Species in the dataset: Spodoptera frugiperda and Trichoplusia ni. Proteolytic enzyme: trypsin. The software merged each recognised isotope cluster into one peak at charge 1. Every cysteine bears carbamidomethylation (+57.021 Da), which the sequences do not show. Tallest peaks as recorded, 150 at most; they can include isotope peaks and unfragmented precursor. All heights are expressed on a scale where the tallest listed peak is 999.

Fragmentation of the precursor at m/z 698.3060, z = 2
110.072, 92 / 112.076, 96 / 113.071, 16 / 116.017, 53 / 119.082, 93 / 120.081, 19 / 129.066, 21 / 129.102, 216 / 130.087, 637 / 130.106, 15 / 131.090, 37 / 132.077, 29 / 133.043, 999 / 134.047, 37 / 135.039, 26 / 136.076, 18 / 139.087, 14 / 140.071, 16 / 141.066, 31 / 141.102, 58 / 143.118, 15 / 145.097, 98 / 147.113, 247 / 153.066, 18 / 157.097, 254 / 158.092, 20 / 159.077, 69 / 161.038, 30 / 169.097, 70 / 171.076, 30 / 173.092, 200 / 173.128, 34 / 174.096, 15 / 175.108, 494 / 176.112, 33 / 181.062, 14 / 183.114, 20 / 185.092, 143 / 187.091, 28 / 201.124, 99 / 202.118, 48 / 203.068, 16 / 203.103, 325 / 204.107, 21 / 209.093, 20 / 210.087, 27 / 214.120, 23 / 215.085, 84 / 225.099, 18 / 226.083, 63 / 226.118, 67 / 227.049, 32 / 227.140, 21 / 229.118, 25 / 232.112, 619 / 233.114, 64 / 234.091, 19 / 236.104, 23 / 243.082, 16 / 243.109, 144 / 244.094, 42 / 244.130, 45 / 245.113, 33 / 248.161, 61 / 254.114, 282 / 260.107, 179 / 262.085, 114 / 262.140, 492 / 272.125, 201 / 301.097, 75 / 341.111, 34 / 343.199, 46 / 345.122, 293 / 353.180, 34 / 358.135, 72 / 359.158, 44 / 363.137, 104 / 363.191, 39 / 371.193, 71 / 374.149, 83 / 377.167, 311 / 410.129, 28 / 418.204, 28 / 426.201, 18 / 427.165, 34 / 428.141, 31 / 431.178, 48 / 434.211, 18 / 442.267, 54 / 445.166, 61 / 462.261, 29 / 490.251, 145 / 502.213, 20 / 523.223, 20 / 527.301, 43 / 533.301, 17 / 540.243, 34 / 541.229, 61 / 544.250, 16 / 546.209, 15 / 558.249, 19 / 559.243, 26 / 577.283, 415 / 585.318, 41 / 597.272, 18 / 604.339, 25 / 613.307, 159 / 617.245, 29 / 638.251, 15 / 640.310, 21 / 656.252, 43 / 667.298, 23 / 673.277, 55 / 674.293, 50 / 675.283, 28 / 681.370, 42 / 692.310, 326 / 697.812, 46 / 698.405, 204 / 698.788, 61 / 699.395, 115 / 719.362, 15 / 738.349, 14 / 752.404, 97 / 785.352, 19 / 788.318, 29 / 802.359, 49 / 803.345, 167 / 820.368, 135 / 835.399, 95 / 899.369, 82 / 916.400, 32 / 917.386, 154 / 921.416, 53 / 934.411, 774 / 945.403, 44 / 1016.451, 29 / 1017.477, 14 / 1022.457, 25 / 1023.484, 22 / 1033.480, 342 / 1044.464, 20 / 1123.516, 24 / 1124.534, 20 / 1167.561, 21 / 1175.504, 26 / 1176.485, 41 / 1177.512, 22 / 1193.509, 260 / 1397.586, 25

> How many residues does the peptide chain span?
Length: 12 residues.

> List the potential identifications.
{"TTCVNQDSLDDK": "high"}

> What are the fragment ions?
[(129.102, "y1-H2O"), (130.087, "y1-NH3"), (130.106, "y1-H2O 13C"), (131.090, "y1-NH3 13C"), (133.043, "Imm-C(cam)"), (134.047, "Imm-C(cam) 13C"), (147.113, "y1"), (173.128, "SL-CO internal"), (175.108, "a2"), (176.112, "a2 13C"), (183.114, "SL-H2O internal"), (185.092, "b2-H2O"), (201.124, "SL internal"), (203.068, "DS internal"), (203.103, "b2"), (204.107, "b2 13C"), (214.120, "VN internal"), (229.118, "LD internal"), (232.112, "CV-CO internal"), (233.114, "CV-CO internal 13C"), (234.091, "TC-CO internal"), (243.109, "NQ internal"), (244.094, "QD internal"), (244.130, "y2-H2O"), (245.113, "y2-NH3"), (260.107, "CV internal"), (262.085, "TC internal"), (262.140, "y2"), (345.122, "b3-H2O"), (358.135, "NQD internal"), (359.158, "y3-H2O"), (363.137, "b3"), (374.149, "CVN internal"), (377.167, "y3"), (431.178, "DSLD internal"), (445.166, "NQDS internal"), (490.251, "y4"), (577.283, "y5"), (674.293, "y6-H2O"), (675.283, "y6-NH3"), (692.310, "y6"), (802.359, "y7-H2O"), (803.345, "y7-NH3"), (820.368, "y7"), (916.400, "y8-H2O"), (917.386, "y8-NH3"), (934.411, "y8"), (1016.451, "y9-NH3"), (1033.480, "y9"), (1175.504, "y10-H2O"), (1176.485, "y10-NH3"), (1193.509, "y10")]